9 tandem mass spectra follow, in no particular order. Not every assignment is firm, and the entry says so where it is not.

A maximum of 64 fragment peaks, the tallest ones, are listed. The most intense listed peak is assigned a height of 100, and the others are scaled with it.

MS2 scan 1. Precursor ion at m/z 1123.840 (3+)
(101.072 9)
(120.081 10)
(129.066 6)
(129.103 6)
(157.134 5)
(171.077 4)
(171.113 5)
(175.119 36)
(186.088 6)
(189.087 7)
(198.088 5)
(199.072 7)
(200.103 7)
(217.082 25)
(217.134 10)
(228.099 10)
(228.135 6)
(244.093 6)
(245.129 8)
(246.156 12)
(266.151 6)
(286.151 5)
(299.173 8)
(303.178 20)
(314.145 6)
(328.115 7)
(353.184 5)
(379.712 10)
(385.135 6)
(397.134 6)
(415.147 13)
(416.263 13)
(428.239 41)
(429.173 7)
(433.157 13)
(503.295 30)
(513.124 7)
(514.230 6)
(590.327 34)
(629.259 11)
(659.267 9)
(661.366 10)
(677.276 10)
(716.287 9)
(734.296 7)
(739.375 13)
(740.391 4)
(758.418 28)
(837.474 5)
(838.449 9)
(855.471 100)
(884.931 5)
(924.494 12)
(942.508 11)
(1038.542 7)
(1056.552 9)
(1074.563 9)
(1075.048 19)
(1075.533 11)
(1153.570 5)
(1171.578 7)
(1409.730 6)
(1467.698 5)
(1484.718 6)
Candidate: TDTDPFGPDDS[Phospho]LTGSAILGGAQDNSPPASSLQR as its M+2 isotope, 45%; TDTDPFGPDDSLTGS[Phospho]AILGGAQDNSPPASSLQR as its M+2 isotope, 30%; TDTDPFGPDDSLT[Phospho]GSAILGGAQDNSPPASSLQR as its M+2 isotope, 25%
Identified fragments for the first candidate:
(101.072 9) (immonium Q)
(120.081 10) (immonium F)
(129.066 6) (internal GA)
(129.103 6) (?)
(157.134 5) (?)
(171.077 4) (?)
(171.113 5) (internal LG)
(175.119 36) (y1)
(186.088 6) (internal GGA)
(189.087 7) (a2)
(198.088 5) (?)
(199.072 7) (b2-H2O)
(200.103 7) (internal AQ)
(217.082 25) (b2)
(217.134 10) (internal PF-CO)
(228.099 10) (?)
(228.135 6) (internal LGG)
(244.093 6) (internal QD)
(245.129 8) (internal PF)
(246.156 12) (?)
(266.151 6) (internal PPA)
(286.151 5) (y2-NH3)
(299.173 8) (internal LGGA)
(303.178 20) (y2)
(314.145 6) (internal GGAQ)
(328.115 7) (internal PDD)
(353.184 5) (internal SPPA)
(379.712 10) (y7^2)
(385.135 6) (internal GPDD)
(397.134 6) (?)
(415.147 13) (b4-H2O)
(416.263 13) (y3)
(428.239 41) (y8^2)
(429.173 7) (internal AQDN)
(433.157 13) (b4)
(503.295 30) (y4)
(513.124 7) (?)
(514.230 6) (internal PFGPD)
(590.327 34) (y5)
(629.259 11) (internal PFGPDD)
(659.267 9) (b6-H2O)
(661.366 10) (y6)
(677.276 10) (b6)
(716.287 9) (b7-H2O)
(734.296 7) (b7)
(739.375 13) (?)
(740.391 4) (?)
(758.418 28) (y7)
(837.474 5) (?)
(838.449 9) (y8-NH3)
(855.471 100) (y8)
(884.931 5) (?)
(924.494 12) (y9-H2O)
(942.508 11) (y9)
(1038.542 7) (y10-H2O)
(1056.552 9) (y10)
(1074.563 9) (?)
(1075.048 19) (?)
(1075.533 11) (?)
(1153.570 5) (y11-H2O)
(1171.578 7) (y11)
(1409.730 6) (?)
(1467.698 5) (y15-NH3)
(1484.718 6) (y15)

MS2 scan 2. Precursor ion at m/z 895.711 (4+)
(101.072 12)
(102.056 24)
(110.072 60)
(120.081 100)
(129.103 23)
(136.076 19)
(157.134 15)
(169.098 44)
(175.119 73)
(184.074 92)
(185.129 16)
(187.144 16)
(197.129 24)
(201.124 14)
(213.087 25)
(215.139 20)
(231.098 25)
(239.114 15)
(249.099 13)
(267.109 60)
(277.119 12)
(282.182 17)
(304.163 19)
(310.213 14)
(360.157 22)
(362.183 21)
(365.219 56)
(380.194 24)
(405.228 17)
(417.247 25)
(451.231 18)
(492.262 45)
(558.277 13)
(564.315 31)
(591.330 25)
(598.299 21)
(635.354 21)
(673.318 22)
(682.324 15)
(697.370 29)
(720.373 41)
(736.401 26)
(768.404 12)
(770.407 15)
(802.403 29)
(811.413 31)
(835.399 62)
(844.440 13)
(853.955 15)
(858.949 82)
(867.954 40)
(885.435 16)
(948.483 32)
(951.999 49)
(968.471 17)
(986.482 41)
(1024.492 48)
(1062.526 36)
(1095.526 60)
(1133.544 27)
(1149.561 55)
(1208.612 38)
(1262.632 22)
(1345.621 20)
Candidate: HEIAFVFGQLSHPASIPALTEALSNLDEVSMVR as its M+1 isotope, 99%
Identified fragments:
(101.072 12) (immonium Q)
(102.056 24) (immonium E)
(110.072 60) (immonium H)
(120.081 100) (immonium F)
(129.103 23) (?)
(136.076 19) (?)
(157.134 15) (internal IA-CO)
(169.098 44) (internal PA)
(175.119 73) (y1)
(184.074 92) (?)
(185.129 16) (internal IA)
(187.144 16) (internal LT-CO)
(197.129 24) (internal LT-H2O)
(201.124 14) (internal LS)
(213.087 25) (internal TE-H2O)
(215.139 20) (internal LT)
(231.098 25) (internal TE)
(239.114 15) (a2)
(249.099 13) (b2-H2O)
(267.109 60) (b2)
(277.119 12) (?)
(282.182 17) (internal IPA)
(304.163 19) (?)
(310.213 14) (?)
(360.157 22) (?)
(362.183 21) (b3-H2O)
(365.219 56) (?)
(380.194 24) (b3)
(405.228 17) (y3)
(417.247 25) (?)
(451.231 18) (b4)
(492.262 45) (y4)
(558.277 13) (?)
(564.315 31) (?)
(591.330 25) (y5)
(598.299 21) (b5)
(635.354 21) (?)
(673.318 22) (?)
(682.324 15) (?)
(697.370 29) (b6)
(720.373 41) (y6)
(736.401 26) (?)
(768.404 12) (?)
(770.407 15) (?)
(802.403 29) (b15-H2O^2)
(811.413 31) (b15^2)
(835.399 62) (y7)
(844.440 13) (b7)
(853.955 15) (?)
(858.949 82) (b16-H2O^2)
(867.954 40) (b16^2)
(885.435 16) (?)
(948.483 32) (y8)
(951.999 49) (b18^2)
(968.471 17) (?)
(986.482 41) (?)
(1024.492 48) (?)
(1062.526 36) (y9)
(1095.526 60) (?)
(1133.544 27) (?)
(1149.561 55) (y10)
(1208.612 38) (?)
(1262.632 22) (?)
(1345.621 20) (?)

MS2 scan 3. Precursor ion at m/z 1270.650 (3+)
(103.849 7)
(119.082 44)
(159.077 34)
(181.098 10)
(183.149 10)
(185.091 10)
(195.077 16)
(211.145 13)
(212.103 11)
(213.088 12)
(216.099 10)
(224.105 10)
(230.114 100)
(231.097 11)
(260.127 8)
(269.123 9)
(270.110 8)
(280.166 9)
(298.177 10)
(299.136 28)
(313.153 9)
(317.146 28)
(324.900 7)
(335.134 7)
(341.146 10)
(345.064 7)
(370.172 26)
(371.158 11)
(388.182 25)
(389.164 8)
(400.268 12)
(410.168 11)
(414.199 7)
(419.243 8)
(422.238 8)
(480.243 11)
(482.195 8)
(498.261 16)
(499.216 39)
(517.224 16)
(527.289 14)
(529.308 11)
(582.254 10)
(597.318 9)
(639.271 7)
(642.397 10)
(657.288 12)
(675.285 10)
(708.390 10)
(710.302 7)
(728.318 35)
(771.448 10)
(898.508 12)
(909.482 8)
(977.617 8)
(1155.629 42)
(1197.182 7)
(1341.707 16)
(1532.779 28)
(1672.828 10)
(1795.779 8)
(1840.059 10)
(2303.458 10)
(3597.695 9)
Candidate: TQSAETGAPLPTVEAVDQLVQSMIADGSLQGAIERPK as its M+2 isotope, 65%; TQSAETGAPLPTVEAVDQLVQ[Deamidated]SMIADGSLQGAIERPK as its M+1 isotope, 10%; TQSAETGAPLPTVEAVDQ[Deamidated]LVQSMIADGSLQGAIERPK as its M+1 isotope, 10%
Identified fragments for the first candidate:
(103.849 7) (?)
(119.082 44) (?)
(159.077 34) (internal SA)
(181.098 10) (?)
(183.149 10) (internal PL-CO)
(185.091 10) (?)
(195.077 16) (?)
(211.145 13) (internal PL)
(212.103 11) (b2-H2O)
(213.088 12) (b2-NH3)
(216.099 10) (internal QS)
(224.105 10) (?)
(230.114 100) (b2)
(231.097 11) (internal ET)
(260.127 8) (?)
(269.123 9) (?)
(270.110 8) (?)
(280.166 9) (internal PTV-H2O)
(298.177 10) (internal PTV)
(299.136 28) (b3-H2O)
(313.153 9) (?)
(317.146 28) (b3)
(324.900 7) (?)
(335.134 7) (?)
(341.146 10) (?)
(345.064 7) (?)
(370.172 26) (b4-H2O)
(371.158 11) (b4-NH3)
(388.182 25) (b4)
(389.164 8) (internal SAET)
(400.268 12) (y3)
(410.168 11) (?)
(414.199 7) (internal AVDQ)
(419.243 8) (?)
(422.238 8) (?)
(480.243 11) (?)
(482.195 8) (?)
(498.261 16) (?)
(499.216 39) (b5-H2O)
(517.224 16) (b5)
(527.289 14) (?)
(529.308 11) (y4)
(582.254 10) (?)
(597.318 9) (?)
(639.271 7) (?)
(642.397 10) (y5)
(657.288 12) (b7-H2O)
(675.285 10) (b7)
(708.390 10) (?)
(710.302 7) (?)
(728.318 35) (b8-H2O)
(771.448 10) (?)
(898.508 12) (y8)
(909.482 8) (?)
(977.617 8) (?)
(1155.629 42) (y11)
(1197.182 7) (?)
(1341.707 16) (y13)
(1532.779 28) (?)
(1672.828 10) (?)
(1795.779 8) (?)
(1840.059 10) (?)
(2303.458 10) (?)
(3597.695 9) (?)

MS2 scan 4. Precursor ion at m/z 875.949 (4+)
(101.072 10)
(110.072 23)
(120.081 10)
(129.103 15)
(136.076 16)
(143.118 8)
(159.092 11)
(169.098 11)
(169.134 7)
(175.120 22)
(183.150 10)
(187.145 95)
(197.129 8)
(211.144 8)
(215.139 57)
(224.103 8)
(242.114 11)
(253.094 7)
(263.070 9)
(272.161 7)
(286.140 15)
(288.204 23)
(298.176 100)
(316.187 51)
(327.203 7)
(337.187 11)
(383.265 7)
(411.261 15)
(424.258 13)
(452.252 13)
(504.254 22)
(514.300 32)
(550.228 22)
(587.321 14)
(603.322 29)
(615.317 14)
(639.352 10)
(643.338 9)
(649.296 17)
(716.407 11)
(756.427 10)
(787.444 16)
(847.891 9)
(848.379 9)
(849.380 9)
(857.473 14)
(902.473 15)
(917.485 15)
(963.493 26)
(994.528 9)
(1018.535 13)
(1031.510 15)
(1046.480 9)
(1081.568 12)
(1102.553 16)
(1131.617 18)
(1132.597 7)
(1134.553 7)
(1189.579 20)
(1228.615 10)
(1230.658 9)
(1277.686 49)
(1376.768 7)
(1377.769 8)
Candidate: TITIPSGPLYSTGGEVPAEHDVPVSHTLEPELR as its M+2 isotope, 90%
Identified fragments:
(101.072 10) (?)
(110.072 23) (immonium H)
(120.081 10) (?)
(129.103 15) (?)
(136.076 16) (immonium Y)
(143.118 8) (?)
(159.092 11) (?)
(169.098 11) (internal PA)
(169.134 7) (?)
(175.120 22) (y1)
(183.150 10) (internal IP-CO)
(187.145 95) (a2)
(197.129 8) (b2-H2O)
(211.144 8) (internal IP)
(215.139 57) (b2)
(224.103 8) (internal PSG-H2O)
(242.114 11) (internal PSG)
(253.094 7) (internal HD)
(263.070 9) (?)
(272.161 7) (?)
(286.140 15) (internal GEV)
(288.204 23) (y2)
(298.176 100) (b3-H2O)
(316.187 51) (b3)
(327.203 7) (?)
(337.187 11) (?)
(383.265 7) (?)
(411.261 15) (b4-H2O)
(424.258 13) (?)
(452.252 13) (internal PSGPL)
(504.254 22) (?)
(514.300 32) (y4)
(550.228 22) (internal PAEHD)
(587.321 14) (?)
(603.322 29) (?)
(615.317 14) (internal PSGPLY)
(639.352 10) (y11^2)
(643.338 9) (y5)
(649.296 17) (internal PAEHDV)
(716.407 11) (?)
(756.427 10) (y6)
(787.444 16) (?)
(847.891 9) (?)
(848.379 9) (?)
(849.380 9) (?)
(857.473 14) (y7)
(902.473 15) (?)
(917.485 15) (?)
(963.493 26) (y17^2)
(994.528 9) (y8)
(1018.535 13) (?)
(1031.510 15) (?)
(1046.480 9) (?)
(1081.568 12) (y9)
(1102.553 16) (b22-H2O^2)
(1131.617 18) (?)
(1132.597 7) (?)
(1134.553 7) (y21^2)
(1189.579 20) (?)
(1228.615 10) (y23^2)
(1230.658 9) (?)
(1277.686 49) (y11)
(1376.768 7) (y12)
(1377.769 8) (y12 M+1)

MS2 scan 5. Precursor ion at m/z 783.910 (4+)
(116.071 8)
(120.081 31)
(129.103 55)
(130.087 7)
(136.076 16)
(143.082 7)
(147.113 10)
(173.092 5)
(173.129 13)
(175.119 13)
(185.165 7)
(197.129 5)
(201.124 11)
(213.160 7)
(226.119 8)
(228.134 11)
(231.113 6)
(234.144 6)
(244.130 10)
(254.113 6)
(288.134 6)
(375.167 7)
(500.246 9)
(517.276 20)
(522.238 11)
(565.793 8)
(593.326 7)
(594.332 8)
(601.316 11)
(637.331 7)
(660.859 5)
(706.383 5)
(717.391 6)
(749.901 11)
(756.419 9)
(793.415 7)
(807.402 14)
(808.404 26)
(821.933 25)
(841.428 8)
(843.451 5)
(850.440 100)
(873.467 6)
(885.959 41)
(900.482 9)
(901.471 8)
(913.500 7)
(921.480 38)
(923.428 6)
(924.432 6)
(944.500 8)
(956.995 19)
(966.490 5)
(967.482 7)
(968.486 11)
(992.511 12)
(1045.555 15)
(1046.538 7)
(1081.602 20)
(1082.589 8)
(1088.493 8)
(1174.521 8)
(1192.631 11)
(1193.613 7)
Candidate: KPATTSGLSGFTAAAAGGSSSSRPAPVTVPSASR as its M+1 isotope, 99%
Identified fragments:
(116.071 8) (?)
(120.081 31) (immonium F)
(129.103 55) (?)
(130.087 7) (?)
(136.076 16) (?)
(143.082 7) (internal AA)
(147.113 10) (?)
(173.092 5) (internal AT)
(173.129 13) (internal LS-CO)
(175.119 13) (y1)
(185.165 7) (?)
(197.129 5) (internal PV)
(201.124 11) (internal LS)
(213.160 7) (?)
(226.119 8) (internal TAA-H2O)
(228.134 11) (?)
(231.113 6) (?)
(234.144 6) (?)
(244.130 10) (internal TAA)
(254.113 6) (?)
(288.134 6) (?)
(375.167 7) (?)
(500.246 9) (y5-NH3)
(517.276 20) (y5)
(522.238 11) (?)
(565.793 8) (b12-H2O^2)
(593.326 7) (?)
(594.332 8) (?)
(601.316 11) (b13-H2O^2)
(637.331 7) (b14-NH3^2)
(660.859 5) (?)
(706.383 5) (y14^2)
(717.391 6) (y7)
(749.901 11) (y15^2)
(756.419 9) (b8)
(793.415 7) (y16^2)
(807.402 14) (?)
(808.404 26) (b19-H2O^2)
(821.933 25) (y17^2)
(841.428 8) (y18-H2O^2)
(843.451 5) (b9)
(850.440 100) (y18^2)
(873.467 6) (?)
(885.959 41) (y19^2)
(900.482 9) (b10)
(901.471 8) (?)
(913.500 7) (y9)
(921.480 38) (y20^2)
(923.428 6) (?)
(924.432 6) (?)
(944.500 8) (?)
(956.995 19) (y21^2)
(966.490 5) (?)
(967.482 7) (?)
(968.486 11) (?)
(992.511 12) (y22^2)
(1045.555 15) (?)
(1046.538 7) (?)
(1081.602 20) (y11)
(1082.589 8) (?)
(1088.493 8) (?)
(1174.521 8) (?)
(1192.631 11) (?)
(1193.613 7) (?)

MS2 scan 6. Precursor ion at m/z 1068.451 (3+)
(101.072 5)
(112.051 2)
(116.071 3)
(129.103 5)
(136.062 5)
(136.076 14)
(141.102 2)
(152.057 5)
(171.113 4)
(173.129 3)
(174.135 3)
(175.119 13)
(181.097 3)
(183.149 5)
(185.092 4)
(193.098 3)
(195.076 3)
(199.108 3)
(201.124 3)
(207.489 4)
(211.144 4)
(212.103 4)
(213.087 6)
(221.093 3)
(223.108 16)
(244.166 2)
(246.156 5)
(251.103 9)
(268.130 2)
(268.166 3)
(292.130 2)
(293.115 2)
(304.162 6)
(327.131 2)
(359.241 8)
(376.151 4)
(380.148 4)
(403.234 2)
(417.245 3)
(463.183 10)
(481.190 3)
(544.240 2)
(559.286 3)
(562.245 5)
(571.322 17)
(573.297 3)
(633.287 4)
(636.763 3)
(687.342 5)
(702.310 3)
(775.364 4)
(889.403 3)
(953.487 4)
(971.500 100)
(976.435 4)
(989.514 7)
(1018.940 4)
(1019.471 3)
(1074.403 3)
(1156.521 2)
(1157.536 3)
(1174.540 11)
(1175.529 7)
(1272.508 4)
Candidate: SYETVASASGSDPLGYQTDPTSSDNS[Phospho]SIER as its M+2 isotope, 55%; SYETVASASGSDPLGYQTDPTSSDNSS[Phospho]IER as its M+2 isotope, 35%
Identified fragments for the first candidate:
(101.072 5) (immonium Q)
(112.051 2) (?)
(116.071 3) (?)
(129.103 5) (?)
(136.062 5) (?)
(136.076 14) (immonium Y)
(141.102 2) (?)
(152.057 5) (?)
(171.113 4) (?)
(173.129 3) (?)
(174.135 3) (?)
(175.119 13) (y1)
(181.097 3) (?)
(183.149 5) (?)
(185.092 4) (?)
(193.098 3) (?)
(195.076 3) (?)
(199.108 3) (?)
(201.124 3) (?)
(207.489 4) (?)
(211.144 4) (?)
(212.103 4) (?)
(213.087 6) (?)
(221.093 3) (?)
(223.108 16) (a2)
(244.166 2) (?)
(246.156 5) (?)
(251.103 9) (b2)
(268.130 2) (?)
(268.166 3) (internal PLG)
(292.130 2) (?)
(293.115 2) (?)
(304.162 6) (y2)
(327.131 2) (y5-H2O^2)
(359.241 8) (?)
(376.151 4) (?)
(380.148 4) (b3)
(403.234 2) (?)
(417.245 3) (y3)
(463.183 10) (b4-H2O)
(481.190 3) (b4)
(544.240 2) (?)
(559.286 3) (internal PLGYQ)
(562.245 5) (b5-H2O)
(571.322 17) (?)
(573.297 3) (y5-H3PO4)
(633.287 4) (b6-H2O)
(636.763 3) (y11^2)
(687.342 5) (y6-H3PO4)
(702.310 3) (?)
(775.364 4) (?)
(889.403 3) (y8-H3PO4)
(953.487 4) (?)
(971.500 100) (?)
(976.435 4) (y9-H3PO4)
(989.514 7) (?)
(1018.940 4) (?)
(1019.471 3) (?)
(1074.403 3) (y9)
(1156.521 2) (?)
(1157.536 3) (?)
(1174.540 11) (y11-H3PO4)
(1175.529 7) (?)
(1272.508 4) (y11)

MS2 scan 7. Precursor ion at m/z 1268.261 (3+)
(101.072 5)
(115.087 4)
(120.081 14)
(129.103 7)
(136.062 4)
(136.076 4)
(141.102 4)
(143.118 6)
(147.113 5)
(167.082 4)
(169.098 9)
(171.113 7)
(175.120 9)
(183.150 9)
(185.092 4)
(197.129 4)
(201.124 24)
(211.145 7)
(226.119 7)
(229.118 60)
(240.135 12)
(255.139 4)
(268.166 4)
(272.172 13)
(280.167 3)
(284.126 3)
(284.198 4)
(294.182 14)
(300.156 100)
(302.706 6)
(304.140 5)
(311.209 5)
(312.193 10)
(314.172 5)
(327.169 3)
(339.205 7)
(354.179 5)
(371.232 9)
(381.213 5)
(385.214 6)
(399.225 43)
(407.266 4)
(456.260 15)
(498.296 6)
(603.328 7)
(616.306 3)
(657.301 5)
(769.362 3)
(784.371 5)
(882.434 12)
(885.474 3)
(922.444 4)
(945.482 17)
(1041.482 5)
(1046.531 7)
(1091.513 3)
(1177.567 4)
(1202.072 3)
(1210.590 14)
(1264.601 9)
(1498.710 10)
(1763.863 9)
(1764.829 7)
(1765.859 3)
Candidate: DLAVVDC[Carbamidomethyl]SPLTLPAAVSC[Carbamidomethyl]APVS[Phospho]PHSMTPSSAFPSPR as its M+1 isotope, 90%
Identified fragments:
(101.072 5) (?)
(115.087 4) (?)
(120.081 14) (immonium F)
(129.103 7) (?)
(136.062 4) (?)
(136.076 4) (?)
(141.102 4) (internal PA-CO)
(143.118 6) (internal AV-CO)
(147.113 5) (?)
(167.082 4) (internal SP-H2O)
(169.098 9) (internal PA)
(171.113 7) (internal AV)
(175.120 9) (y1)
(183.150 9) (internal PL-CO)
(185.092 4) (internal SP)
(197.129 4) (internal PV)
(201.124 24) (a2)
(211.145 7) (internal PL)
(226.119 7) (?)
(229.118 60) (b2)
(240.135 12) (internal PAA)
(255.139 4) (?)
(268.166 4) (internal APV)
(272.172 13) (y2)
(280.167 3) (?)
(284.126 3) (?)
(284.198 4) (internal LAV)
(294.182 14) (internal PLT-H2O)
(300.156 100) (b3)
(302.706 6) (?)
(304.140 5) (?)
(311.209 5) (?)
(312.193 10) (internal PLT)
(314.172 5) (internal VVD)
(327.169 3) (?)
(339.205 7) (internal PAAV)
(354.179 5) (?)
(371.232 9) (a4)
(381.213 5) (b4-H2O)
(385.214 6) (?)
(399.225 43) (b4)
(407.266 4) (?)
(456.260 15) (y4)
(498.296 6) (b5)
(603.328 7) (y5)
(616.306 3) (?)
(657.301 5) (?)
(769.362 3) (?)
(784.371 5) (y15-H3PO4^2)
(882.434 12) (y17-H3PO4^2)
(885.474 3) (?)
(922.444 4) (?)
(945.482 17) (y9)
(1041.482 5) (y20-H3PO4^2)
(1046.531 7) (y10)
(1091.513 3) (?)
(1177.567 4) (y11)
(1202.072 3) (?)
(1210.590 14) (y24-H3PO4^2)
(1264.601 9) (y12)
(1498.710 10) (y14)
(1763.863 9) (y17-H3PO4)
(1764.829 7) (?)
(1765.859 3) (?)

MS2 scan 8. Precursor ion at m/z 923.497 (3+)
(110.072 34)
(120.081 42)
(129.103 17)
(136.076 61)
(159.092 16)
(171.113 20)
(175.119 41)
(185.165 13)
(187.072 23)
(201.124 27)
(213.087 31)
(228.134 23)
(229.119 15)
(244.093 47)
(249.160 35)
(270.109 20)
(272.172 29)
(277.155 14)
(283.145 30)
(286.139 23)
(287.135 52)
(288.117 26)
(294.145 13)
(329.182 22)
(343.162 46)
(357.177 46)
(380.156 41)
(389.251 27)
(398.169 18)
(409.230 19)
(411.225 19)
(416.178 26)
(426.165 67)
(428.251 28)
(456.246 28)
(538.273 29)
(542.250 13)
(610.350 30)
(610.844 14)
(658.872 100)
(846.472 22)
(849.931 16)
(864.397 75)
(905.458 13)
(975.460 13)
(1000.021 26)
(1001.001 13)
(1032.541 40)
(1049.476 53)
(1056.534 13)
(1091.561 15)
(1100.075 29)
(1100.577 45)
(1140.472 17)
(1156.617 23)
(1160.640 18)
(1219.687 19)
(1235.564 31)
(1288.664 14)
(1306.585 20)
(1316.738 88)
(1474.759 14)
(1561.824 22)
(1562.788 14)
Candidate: LGGEVISIATQHSSVQKGETLQDTLR as its M+1 isotope, 99%
Identified fragments:
(110.072 34) (immonium H)
(120.081 42) (?)
(129.103 17) (?)
(136.076 61) (?)
(159.092 16) (?)
(171.113 20) (b2)
(175.119 41) (y1)
(185.165 13) (?)
(187.072 23) (?)
(201.124 27) (?)
(213.087 31) (?)
(228.134 23) (b3)
(229.119 15) (?)
(244.093 47) (internal GGE)
(249.160 35) (?)
(270.109 20) (internal GET-H2O)
(272.172 29) (?)
(277.155 14) (?)
(283.145 30) (?)
(286.139 23) (internal GEV)
(287.135 52) (?)
(288.117 26) (internal GET)
(294.145 13) (?)
(329.182 22) (a4)
(343.162 46) (internal GGEV)
(357.177 46) (b4)
(380.156 41) (?)
(389.251 27) (y3)
(398.169 18) (?)
(409.230 19) (?)
(411.225 19) (?)
(416.178 26) (?)
(426.165 67) (?)
(428.251 28) (a5)
(456.246 28) (b5)
(538.273 29) (?)
(542.250 13) (?)
(610.350 30) (?)
(610.844 14) (?)
(658.872 100) (?)
(846.472 22) (y7)
(849.931 16) (y15^2)
(864.397 75) (?)
(905.458 13) (y16-NH3^2)
(975.460 13) (?)
(1000.021 26) (y18^2)
(1001.001 13) (?)
(1032.541 40) (y9)
(1049.476 53) (?)
(1056.534 13) (?)
(1091.561 15) (y20-NH3^2)
(1100.075 29) (y20^2)
(1100.577 45) (y20^2 M+1)
(1140.472 17) (?)
(1156.617 23) (y21^2)
(1160.640 18) (y10)
(1219.687 19) (?)
(1235.564 31) (?)
(1288.664 14) (?)
(1306.585 20) (?)
(1316.738 88) (?)
(1474.759 14) (?)
(1561.824 22) (y14)
(1562.788 14) (?)

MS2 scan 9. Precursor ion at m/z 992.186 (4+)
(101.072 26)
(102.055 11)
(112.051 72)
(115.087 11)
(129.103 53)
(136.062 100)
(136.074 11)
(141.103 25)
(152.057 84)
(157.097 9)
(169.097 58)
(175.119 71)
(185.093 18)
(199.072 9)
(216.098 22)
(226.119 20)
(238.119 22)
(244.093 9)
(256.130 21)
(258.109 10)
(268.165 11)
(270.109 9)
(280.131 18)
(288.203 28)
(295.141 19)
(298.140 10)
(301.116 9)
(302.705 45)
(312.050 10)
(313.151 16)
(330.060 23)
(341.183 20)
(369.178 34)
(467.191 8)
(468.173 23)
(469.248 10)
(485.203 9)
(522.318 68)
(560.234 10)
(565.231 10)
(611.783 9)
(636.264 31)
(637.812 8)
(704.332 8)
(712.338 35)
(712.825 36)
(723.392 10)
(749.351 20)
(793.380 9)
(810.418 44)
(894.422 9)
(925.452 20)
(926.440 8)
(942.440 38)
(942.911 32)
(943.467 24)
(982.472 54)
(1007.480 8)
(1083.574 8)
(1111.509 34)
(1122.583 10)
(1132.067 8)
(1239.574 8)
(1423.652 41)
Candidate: QGTES[Phospho]PALATSST[Phospho]PDKPASLAAGNEPSQEGDSSNPHIR as its M+1 isotope, 30%; QGTES[Phospho]PALATSSTPDKPAS[Phospho]LAAGNEPSQEGDSSNPHIR as its M+1 isotope, 15%; QGTES[Phospho]PALATSS[Phospho]TPDKPASLAAGNEPSQEGDSSNPHIR as its M+1 isotope, 10%; QGTES[Phospho]PALATS[Phospho]STPDKPASLAAGNEPSQEGDSSNPHIR as its M+1 isotope, 10%
Identified fragments for the first candidate:
(101.072 26) (a1)
(102.055 11) (immonium E)
(112.051 72) (?)
(115.087 11) (?)
(129.103 53) (?)
(136.062 100) (?)
(136.074 11) (?)
(141.103 25) (?)
(152.057 84) (?)
(157.097 9) (?)
(169.097 58) (?)
(175.119 71) (y1)
(185.093 18) (?)
(199.072 9) (?)
(216.098 22) (?)
(226.119 20) (?)
(238.119 22) (internal PAS-H2O)
(244.093 9) (?)
(256.130 21) (internal PAS)
(258.109 10) (?)
(268.165 11) (?)
(270.109 9) (b3-NH3)
(280.131 18) (?)
(288.203 28) (y2)
(295.141 19) (internal PSQ-H2O)
(298.140 10) (?)
(301.116 9) (internal GNE)
(302.705 45) (?)
(312.050 10) (?)
(313.151 16) (internal PSQ)
(330.060 23) (?)
(341.183 20) (internal PDK)
(369.178 34) (?)
(467.191 8) (?)
(468.173 23) (?)
(469.248 10) (?)
(485.203 9) (b5-H3PO4)
(522.318 68) (y4)
(560.234 10) (?)
(565.231 10) (?)
(611.783 9) (y11-NH3^2)
(636.264 31) (?)
(637.812 8) (?)
(704.332 8) (?)
(712.338 35) (y13^2)
(712.825 36) (?)
(723.392 10) (y6)
(749.351 20) (?)
(793.380 9) (?)
(810.418 44) (y7)
(894.422 9) (?)
(925.452 20) (y8)
(926.440 8) (?)
(942.440 38) (?)
(942.911 32) (?)
(943.467 24) (?)
(982.472 54) (y9)
(1007.480 8) (?)
(1083.574 8) (?)
(1111.509 34) (y10)
(1122.583 10) (?)
(1132.067 8) (?)
(1239.574 8) (y11)
(1423.652 41) (y13)

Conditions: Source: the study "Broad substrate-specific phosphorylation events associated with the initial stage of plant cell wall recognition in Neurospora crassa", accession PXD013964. The sample was sourced from Neurospora crassa. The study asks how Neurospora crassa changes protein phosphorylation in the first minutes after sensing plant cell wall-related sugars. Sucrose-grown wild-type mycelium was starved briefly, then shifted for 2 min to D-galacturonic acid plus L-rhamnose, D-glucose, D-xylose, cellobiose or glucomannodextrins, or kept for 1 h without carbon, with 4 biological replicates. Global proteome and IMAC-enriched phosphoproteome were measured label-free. Proteins were cut into peptides with trypsin. Instrument = Q Exactive.